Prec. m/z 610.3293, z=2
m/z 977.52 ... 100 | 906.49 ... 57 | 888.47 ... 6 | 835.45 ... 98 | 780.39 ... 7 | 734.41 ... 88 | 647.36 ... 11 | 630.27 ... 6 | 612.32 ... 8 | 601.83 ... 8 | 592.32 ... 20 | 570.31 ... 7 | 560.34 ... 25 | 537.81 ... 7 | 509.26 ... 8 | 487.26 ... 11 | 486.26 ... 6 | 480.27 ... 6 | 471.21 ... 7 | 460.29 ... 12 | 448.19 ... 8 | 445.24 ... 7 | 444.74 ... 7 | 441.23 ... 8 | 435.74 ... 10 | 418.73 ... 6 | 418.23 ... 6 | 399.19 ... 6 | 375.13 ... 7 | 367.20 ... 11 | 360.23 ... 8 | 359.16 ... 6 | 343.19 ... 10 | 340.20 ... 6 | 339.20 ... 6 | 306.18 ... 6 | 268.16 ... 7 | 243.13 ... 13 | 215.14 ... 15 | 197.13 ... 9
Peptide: EIAATSSTVNVK - 0.99
PTMs: none; Elemental formula: C51H90N14O20; Theoretical neutral mass: 1218.6456 Da; Cleavages seen: 7 of 11; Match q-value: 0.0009; Protein match: SusC-like TonB-dependent receptor (Fjoh_0403, A5FMY7); Residues: 82-93; Taxon: Flavobacterium johnsoniae; Neutral mass: 1218.644 Da; Order not fixed by the main ion series: E1-I2, T8-V9, N10-K12
Peaks accounted for:
a2 215.14
y3-NH3 343.19
y3 360.23
b4-H2O 367.20
y8^2+ 418.23
y9-H2O^2+ 444.74
y9-NH3^2+ 445.24
y10-H2O^2+ 480.27
b5 486.26
y5 560.34
precursor-NH3^2+ 601.83
y6 647.36
y7 734.41
y8 835.45
y9-H2O 888.47
y9 906.49
y10 977.52

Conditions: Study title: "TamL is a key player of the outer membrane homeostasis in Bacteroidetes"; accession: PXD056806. The sample is from Flavobacterium johnsoniae. Sample details: medium: CYE medium. Proteins were proteolysed with trypsin. Instrument used: timsTOF Pro.